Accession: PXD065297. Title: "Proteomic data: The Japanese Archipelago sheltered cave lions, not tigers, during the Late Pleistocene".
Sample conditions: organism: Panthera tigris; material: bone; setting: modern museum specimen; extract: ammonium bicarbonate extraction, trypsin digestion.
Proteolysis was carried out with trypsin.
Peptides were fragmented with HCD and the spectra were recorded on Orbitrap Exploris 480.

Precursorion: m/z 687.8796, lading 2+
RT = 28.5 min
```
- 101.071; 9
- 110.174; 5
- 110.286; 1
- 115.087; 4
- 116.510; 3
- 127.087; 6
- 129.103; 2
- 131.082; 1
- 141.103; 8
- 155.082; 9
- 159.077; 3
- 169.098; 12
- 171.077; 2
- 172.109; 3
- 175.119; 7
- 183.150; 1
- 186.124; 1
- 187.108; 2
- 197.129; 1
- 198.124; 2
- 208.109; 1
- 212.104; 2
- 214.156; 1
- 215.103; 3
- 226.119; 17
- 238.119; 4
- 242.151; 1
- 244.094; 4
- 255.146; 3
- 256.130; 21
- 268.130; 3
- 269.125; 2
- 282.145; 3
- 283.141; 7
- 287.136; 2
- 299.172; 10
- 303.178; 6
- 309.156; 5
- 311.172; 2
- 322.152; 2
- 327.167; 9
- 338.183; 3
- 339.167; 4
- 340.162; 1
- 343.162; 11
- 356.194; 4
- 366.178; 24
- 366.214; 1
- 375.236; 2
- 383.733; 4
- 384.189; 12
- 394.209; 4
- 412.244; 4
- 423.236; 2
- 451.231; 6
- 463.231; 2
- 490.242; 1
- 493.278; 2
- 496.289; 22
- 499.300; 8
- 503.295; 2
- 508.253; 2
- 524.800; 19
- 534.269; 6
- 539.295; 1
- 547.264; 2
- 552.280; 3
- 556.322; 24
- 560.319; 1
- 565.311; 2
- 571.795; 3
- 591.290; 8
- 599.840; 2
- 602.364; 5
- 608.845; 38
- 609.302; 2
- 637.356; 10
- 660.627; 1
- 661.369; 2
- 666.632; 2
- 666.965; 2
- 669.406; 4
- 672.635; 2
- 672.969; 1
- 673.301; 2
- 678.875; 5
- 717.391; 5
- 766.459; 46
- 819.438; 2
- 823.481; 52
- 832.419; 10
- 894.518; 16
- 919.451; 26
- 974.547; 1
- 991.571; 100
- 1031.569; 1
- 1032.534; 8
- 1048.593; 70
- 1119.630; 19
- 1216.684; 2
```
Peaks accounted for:
m/z 175.12: y1 +R
m/z 303.18: y3 +GA
m/z 499.30: y5 +PV
m/z 556.32: y6 +G
m/z 669.41: y7 +I
m/z 766.46: y8 +P
m/z 383.73: y8++
m/z 823.48: y9 +G
m/z 412.24: y9++
m/z 894.52: y10 +A
m/z 991.57: y11 +P
m/z 496.29: y11++
m/z 1048.59: y12 +G
m/z 524.80: y12++
m/z 1119.63: y13 +A
m/z 560.32: y13++
m/z 1216.68: y14 +P
m/z 608.85: y14++
m/z 637.36: y15++ +G
m/z 159.08: b2 +TG
m/z 256.13: b3 +P
m/z 327.17: b4 +A
m/z 384.19: b5 +G
m/z 552.28: b7 +PA
m/z 609.30: b8 +G
m/z 819.44: b10 +PI
m/z 539.30: y6-NH3
m/z 974.55: y11-NH3
m/z 1031.57: y12-NH3
m/z 238.12: b3-H2O
m/z 309.16: b4-H2O
m/z 366.18: b5-H2O
m/z 463.23: b6-H2O
m/z 534.27: b7-H2O
m/z 591.29: b8-H2O
m/z 131.08: a2
m/z 299.17: a4
m/z 356.19: a5
m/z 678.88: parent-H2O++
m/z 127.09: int GP-CO
m/z 141.10: int PA-CO
m/z 155.08: int GP
m/z 169.10: int PA
m/z 197.13: int PV
m/z 226.12: int GPA
m/z 283.14: int GPAG
m/z 311.17: int GPVG
m/z 394.21: int PAGPA
m/z 451.23: int PAGPAG
m/z 493.28: int PAGPIG
Shortlist:
1. TGPAGPAGPIGPVGAR [0.99]
Calculated mass: 1373.7415 Da
Matched intensity: 80%
Cleavages seen: 13 of 15
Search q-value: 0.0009
Peptide ends: one end was not made by the enzyme